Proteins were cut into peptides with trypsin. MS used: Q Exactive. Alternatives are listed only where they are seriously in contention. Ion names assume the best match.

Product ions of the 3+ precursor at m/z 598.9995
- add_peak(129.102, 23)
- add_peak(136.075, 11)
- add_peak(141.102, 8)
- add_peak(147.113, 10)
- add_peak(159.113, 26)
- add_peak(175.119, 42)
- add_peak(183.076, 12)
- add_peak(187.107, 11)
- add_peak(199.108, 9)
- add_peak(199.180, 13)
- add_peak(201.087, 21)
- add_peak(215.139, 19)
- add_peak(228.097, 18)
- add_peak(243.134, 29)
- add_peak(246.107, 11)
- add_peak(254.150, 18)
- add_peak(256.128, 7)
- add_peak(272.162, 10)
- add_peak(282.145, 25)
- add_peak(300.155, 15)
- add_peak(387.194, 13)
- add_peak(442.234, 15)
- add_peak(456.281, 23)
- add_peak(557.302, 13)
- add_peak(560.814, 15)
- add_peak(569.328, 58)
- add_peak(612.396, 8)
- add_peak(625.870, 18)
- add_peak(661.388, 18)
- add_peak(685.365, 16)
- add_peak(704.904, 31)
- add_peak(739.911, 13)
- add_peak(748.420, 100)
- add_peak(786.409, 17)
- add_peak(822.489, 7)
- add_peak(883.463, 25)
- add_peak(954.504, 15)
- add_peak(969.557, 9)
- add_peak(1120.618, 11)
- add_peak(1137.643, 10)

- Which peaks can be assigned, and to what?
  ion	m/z
y1	175.119
y5	612.396
y8^2	456.281
y10	1137.643
y10^2	569.328
y11^2	625.870
y12^2	661.388
y13^2	704.904
y14^2	748.420
b2	201.087
b3	300.155
y10-NH3	1120.618
y10-NH3^2	560.814
y14-NH3^2	739.911
b2-H2O	183.076
b3-H2O	282.145
a3	272.162
int. SV-CO	159.113
int. SV	187.107
int. SSA-H2O	228.097
int. SSA	246.107

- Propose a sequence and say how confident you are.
  (+42.01)-ASVSSALPEGNKPALRR
Certainty: 99%
Not ruled out: nothing close

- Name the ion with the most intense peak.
  That peak, m/z 748.420, is y14^2: the last 14 residues (SSALPEGNKPALRR), charge 2+.